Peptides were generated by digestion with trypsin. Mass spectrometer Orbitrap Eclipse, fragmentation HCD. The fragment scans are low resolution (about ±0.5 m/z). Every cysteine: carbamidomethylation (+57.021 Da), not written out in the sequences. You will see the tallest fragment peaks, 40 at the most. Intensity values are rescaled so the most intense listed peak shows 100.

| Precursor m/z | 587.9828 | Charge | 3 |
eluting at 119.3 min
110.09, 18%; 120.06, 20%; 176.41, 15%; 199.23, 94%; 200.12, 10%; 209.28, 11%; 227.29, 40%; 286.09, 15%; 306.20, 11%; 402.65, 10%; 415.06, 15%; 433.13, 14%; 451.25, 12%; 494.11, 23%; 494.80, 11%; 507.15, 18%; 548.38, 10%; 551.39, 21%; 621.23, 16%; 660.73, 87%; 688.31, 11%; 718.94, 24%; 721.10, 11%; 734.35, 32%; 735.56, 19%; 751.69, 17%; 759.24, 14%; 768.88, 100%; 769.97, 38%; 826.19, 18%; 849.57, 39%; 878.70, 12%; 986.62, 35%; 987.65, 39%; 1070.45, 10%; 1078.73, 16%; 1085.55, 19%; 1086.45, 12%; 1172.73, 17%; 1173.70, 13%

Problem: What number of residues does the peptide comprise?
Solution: Residues: 14.

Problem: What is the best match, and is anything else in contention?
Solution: LLTDFSVHDLIFWR [99%]

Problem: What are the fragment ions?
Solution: 734.35 -> y5 | 849.57 -> y6 | 986.62 -> y7 | 494.11 -> y7^2 | 1085.55 -> y8 | 1172.73 -> y9 | 660.73 -> y10^2 | 768.88 -> y12^2 | 227.29 -> b2 | 209.28 -> b2-H2O | 199.23 -> a2 | 110.09 -> immonium H | 120.06 -> immonium F | 1086.45 -> y8 isotope | 1173.70 -> y9 isotope